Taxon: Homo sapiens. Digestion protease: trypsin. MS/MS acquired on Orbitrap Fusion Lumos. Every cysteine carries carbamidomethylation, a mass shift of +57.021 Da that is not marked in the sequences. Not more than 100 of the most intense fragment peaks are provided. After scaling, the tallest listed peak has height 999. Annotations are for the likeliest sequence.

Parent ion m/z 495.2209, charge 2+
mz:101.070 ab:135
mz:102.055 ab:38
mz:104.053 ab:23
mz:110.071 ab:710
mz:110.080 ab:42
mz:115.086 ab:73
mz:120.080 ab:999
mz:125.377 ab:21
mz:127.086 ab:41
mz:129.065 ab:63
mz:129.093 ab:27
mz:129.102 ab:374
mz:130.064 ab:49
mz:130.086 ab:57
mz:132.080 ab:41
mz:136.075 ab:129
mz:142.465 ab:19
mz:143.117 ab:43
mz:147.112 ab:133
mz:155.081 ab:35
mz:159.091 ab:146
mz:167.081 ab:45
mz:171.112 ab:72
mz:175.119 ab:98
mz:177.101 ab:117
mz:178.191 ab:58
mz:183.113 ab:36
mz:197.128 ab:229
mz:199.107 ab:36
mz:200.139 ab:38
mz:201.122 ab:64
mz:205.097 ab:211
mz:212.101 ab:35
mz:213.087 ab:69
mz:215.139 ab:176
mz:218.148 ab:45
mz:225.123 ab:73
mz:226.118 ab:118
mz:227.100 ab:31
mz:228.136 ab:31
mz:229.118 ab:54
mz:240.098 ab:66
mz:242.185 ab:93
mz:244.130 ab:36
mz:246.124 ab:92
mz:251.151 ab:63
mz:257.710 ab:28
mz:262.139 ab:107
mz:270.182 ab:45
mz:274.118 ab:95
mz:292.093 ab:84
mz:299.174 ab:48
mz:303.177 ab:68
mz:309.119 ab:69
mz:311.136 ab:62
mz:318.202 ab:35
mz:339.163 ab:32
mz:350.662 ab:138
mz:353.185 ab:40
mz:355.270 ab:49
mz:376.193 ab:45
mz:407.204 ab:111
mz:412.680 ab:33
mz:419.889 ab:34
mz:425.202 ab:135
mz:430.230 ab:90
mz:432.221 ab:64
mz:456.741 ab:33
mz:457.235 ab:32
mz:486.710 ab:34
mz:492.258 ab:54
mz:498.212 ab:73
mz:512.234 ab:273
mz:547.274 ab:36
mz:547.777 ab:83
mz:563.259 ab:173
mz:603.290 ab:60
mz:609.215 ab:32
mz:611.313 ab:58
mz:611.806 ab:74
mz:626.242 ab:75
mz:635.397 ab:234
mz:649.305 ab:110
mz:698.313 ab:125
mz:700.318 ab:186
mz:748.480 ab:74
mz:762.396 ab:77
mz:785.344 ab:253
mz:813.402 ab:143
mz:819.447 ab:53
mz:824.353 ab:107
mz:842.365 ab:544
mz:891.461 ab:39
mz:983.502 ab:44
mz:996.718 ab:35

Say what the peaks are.
147.112 y1; 262.139 y2; 425.202 y3; 512.234 y4; 698.313 y5; 785.344 y6; 842.365 y7; 205.097 b2; 129.102 y1-H2O; 130.086 y1-NH3; 244.130 y2-H2O; 824.353 y7-H2O; 412.680 y7-H2O 2+; 274.118 b3-H2O; 177.101 a2; 486.710 p-NH3 2+; 120.080 Imm-F; 136.075 Imm-Y; 159.091 Imm-W

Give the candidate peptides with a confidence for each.
FGSWSYDK (firm)
Apparently also in the isolation window: ELQQAVLHMEQR, charge 3, m/z 494.59; its peaks: 175.119 y1; 303.177 y2; 432.221 y3; 563.259 y4; 700.318 y5; 813.402 y6; 983.502 y8